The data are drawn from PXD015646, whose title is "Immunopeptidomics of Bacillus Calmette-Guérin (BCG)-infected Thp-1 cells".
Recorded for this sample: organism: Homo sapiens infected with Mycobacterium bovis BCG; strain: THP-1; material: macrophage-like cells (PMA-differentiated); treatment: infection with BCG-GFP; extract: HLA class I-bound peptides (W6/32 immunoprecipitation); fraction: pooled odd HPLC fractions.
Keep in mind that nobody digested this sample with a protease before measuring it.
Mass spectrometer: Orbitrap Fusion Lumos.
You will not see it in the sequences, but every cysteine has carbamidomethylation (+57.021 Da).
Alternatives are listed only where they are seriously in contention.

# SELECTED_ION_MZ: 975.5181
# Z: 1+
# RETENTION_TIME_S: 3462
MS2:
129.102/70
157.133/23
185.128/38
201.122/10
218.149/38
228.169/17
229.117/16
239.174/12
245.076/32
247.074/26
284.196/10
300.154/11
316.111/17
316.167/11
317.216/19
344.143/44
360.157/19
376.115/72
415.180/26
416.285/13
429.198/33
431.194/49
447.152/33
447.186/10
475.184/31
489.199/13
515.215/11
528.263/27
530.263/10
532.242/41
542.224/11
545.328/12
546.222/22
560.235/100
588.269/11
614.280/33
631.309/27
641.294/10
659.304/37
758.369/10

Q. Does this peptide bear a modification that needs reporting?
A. None to report.

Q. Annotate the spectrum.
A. 157.133 a_2; 185.128 b_2; 218.149 y_2; 316.167 b_3; 317.216 y_3; 344.143 int. DEV; 360.157 int. LMD; 376.115 int. MDE; 416.285 y_4; 431.194 b_4; 475.184 int. MDEV; 489.199 int. LMDE; 532.242 a_5; 542.224 b_5-H2O; 545.328 y_5; 560.235 b_5; 631.309 a_6; 641.294 b_6-H2O; 659.304 b_6; 758.369 b_7

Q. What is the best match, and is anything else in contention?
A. ALMDEVVKA - 99%